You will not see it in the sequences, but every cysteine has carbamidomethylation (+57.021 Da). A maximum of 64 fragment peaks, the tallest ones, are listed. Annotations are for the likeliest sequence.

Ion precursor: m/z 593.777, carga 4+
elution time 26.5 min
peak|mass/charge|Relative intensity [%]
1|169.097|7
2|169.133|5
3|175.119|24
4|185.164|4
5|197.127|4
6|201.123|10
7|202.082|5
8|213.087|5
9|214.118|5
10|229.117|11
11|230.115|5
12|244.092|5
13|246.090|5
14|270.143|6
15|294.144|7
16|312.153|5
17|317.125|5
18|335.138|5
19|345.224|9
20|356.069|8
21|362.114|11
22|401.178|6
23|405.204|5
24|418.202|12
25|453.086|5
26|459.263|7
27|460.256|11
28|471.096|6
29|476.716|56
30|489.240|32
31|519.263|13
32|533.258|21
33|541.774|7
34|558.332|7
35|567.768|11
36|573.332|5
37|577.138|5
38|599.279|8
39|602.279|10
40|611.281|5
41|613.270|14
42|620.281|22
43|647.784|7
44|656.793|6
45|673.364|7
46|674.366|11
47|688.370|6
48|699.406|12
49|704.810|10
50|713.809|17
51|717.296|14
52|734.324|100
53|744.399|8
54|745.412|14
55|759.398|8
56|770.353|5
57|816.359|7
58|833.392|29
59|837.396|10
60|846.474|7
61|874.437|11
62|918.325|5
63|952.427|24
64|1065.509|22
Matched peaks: y1 175.119, y3 418.202, y4 489.240, y5 620.281, y6 734.324, y7 833.392, b8 837.396, b9 952.427, b9++ 476.716, b10 1065.509, b10++ 533.258, b11++ 613.270, b12++ 656.793, b13++ 713.809, b14++ 770.353, y3-NH3 401.178, y6-NH3 717.296, y7-NH3 816.359, b12-H2O++ 647.784, b13-H2O++ 704.810, int(ID-CO) 201.123, int(SN) 202.082, int(VN) 214.118, int(ID) 229.117, int(NE) 244.092, int(NM) 246.090, int(NMA) 317.125, int(CSN) 362.114
Call: YGAHTHGIDICSNIVNMANER (confident, 99%)
Elemental formula: C98H154N32O33S2; Theoretical neutral mass: 2371.0797 Da; Backbone bonds with an ion: 12 of 20; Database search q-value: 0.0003; Organism: Plasmodium falciparum; Measured neutral mass: 2371.079 Da

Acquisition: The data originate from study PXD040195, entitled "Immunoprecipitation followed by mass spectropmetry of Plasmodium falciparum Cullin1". Sample organism: Plasmodium falciparum 3D7. Recorded for this sample: material: parasite lysate (asexual erythrocytic stages); genotype: GFP-expressing control; treatment: GFP-Trap immunoprecipitation; time: asynchronous culture; medium: RPMI 1640-albumax with human erythrocytes; extract: GFP-Trap eluate, in-gel tryptic digest. The protease used was trypsin. Recorded with HCD fragmentation (instrument: Q Exactive HF).